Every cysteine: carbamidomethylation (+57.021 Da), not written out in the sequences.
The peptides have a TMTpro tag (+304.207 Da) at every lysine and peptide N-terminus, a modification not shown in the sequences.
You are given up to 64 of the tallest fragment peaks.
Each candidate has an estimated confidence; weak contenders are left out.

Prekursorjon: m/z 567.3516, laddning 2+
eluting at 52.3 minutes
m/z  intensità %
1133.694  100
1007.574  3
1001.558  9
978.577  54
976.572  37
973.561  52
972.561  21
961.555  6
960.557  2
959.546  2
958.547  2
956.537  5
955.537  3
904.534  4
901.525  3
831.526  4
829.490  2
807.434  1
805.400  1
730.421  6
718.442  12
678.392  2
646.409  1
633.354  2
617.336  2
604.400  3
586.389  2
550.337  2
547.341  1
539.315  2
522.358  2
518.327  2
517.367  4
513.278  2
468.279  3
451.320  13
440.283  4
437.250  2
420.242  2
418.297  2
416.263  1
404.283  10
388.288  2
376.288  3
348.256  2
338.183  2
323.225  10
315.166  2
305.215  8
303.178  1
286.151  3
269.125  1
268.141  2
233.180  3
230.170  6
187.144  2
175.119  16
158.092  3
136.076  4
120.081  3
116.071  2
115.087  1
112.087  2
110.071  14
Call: VLSNLQR (99%)
Modified residues: only the fixed ones; Molecular formula: C43[13C]7H89N13[15N]2O14; Mass error: -0.2 ppm; Cleavages seen: 6 of 6; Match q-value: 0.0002; Source protein: Ectopic P-granules 5 autophagy tethering factor (Epg5, A0A0G2JZ84); Residues whose order the peaks leave open: none
Fragment annotation: 112.087 -> R-NH3 immonium, 158.092 -> y1-NH3, 175.119 -> y1, 286.151 -> y2-NH3, 303.178 -> y2, 305.215 -> whole tag, 376.288 -> a1, 404.283 -> b1, 416.263 -> y3, 513.278 -> y4-NH3, 517.367 -> b2, 586.389 -> b3-H2O, 604.400 -> b3, 617.336 -> y5, 718.442 -> b4, 730.421 -> y6, 831.526 -> b5, 1133.694 -> parent

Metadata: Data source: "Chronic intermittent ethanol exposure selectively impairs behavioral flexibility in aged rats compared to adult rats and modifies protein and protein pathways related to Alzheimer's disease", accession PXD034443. Species sampled: Rattus norvegicus. The proteins underwent trypsin digestion. Measured on Q Exactive HF.